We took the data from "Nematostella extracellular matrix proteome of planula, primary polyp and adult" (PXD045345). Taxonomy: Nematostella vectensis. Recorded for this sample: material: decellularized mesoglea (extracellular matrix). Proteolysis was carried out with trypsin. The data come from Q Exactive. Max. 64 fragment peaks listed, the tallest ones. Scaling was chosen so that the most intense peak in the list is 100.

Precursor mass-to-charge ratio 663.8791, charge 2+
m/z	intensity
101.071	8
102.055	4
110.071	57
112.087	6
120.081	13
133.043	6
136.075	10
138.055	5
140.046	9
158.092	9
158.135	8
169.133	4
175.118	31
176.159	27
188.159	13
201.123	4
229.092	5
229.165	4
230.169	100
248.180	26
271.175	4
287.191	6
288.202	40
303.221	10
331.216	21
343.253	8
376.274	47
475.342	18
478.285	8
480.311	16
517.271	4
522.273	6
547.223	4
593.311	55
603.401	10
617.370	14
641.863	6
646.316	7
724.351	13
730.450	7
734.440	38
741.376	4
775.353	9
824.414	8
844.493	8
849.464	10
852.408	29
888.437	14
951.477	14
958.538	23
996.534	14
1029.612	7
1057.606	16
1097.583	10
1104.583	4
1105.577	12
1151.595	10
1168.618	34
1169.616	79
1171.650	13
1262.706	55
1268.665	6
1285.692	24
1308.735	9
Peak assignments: 376.274 y1 +K[TMT6plex] | 475.342 y2 +V | 603.401 y3 +Q | 734.440 y4 +M | 849.464 y5 +D | 996.534 y6 +F | 331.216 b1 +[TMT6plex]-T | 478.285 b2 +F | 593.311 b3 +D | 724.351 b4 +M | 852.408 b5 +Q | 951.477 b6 +V | 303.221 a1 | 824.414 a5 | 101.071 immonium Q | 120.081 immonium F | 230.169 cleaved tag
Call: [TMT6plex]-TFDMQVK[TMT6plex] [very high, 99%]
Molecular formula: C54[13C]8H101N11[15N]2O16S; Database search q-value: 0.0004; Source protein: Tudor domain-containing protein (NEMVEDRAFT_v1g245679, A7SJJ0); Organism: Nematostella vectensis; Residues whose order the peaks leave open: none